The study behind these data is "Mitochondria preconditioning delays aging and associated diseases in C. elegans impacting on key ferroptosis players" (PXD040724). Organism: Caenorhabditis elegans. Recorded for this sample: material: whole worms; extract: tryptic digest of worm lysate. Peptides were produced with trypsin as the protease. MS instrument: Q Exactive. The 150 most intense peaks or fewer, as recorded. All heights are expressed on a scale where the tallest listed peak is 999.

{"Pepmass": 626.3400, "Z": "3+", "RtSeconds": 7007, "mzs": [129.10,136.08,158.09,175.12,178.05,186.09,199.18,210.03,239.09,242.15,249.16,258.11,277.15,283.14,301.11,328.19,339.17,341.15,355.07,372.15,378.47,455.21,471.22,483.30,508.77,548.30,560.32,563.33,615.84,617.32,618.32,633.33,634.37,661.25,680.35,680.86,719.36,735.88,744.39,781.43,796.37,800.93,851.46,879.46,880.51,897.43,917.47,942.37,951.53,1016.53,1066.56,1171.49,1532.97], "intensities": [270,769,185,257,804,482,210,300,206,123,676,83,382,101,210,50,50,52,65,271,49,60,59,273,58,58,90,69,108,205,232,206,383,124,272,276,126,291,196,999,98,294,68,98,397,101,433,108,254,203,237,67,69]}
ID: YLIQETLVDIEKEQR (99%)
Mods: none
Error: +2.1 ppm
Bond coverage: 8 of 14
Source protein: BTB domain-containing protein (CELE_F46G10.1, Q20476)
Protein positions: 136-150
Peak labels:
- 136.08: imm Y
- 158.09: y1-NH3
- 175.12: y1
- 249.16: a2
- 277.15: b2
- 328.19: internal LVD
- 508.77: y8(2+)
- 560.32: y4
- 615.84: y10(2+)
- 680.35: y11(2+)
- 680.86: y11(2+) iso1
- 735.88: y12-NH3(2+)
- 744.39: y12(2+)
- 800.93: y13(2+)
- 917.47: y7
- 1016.53: y8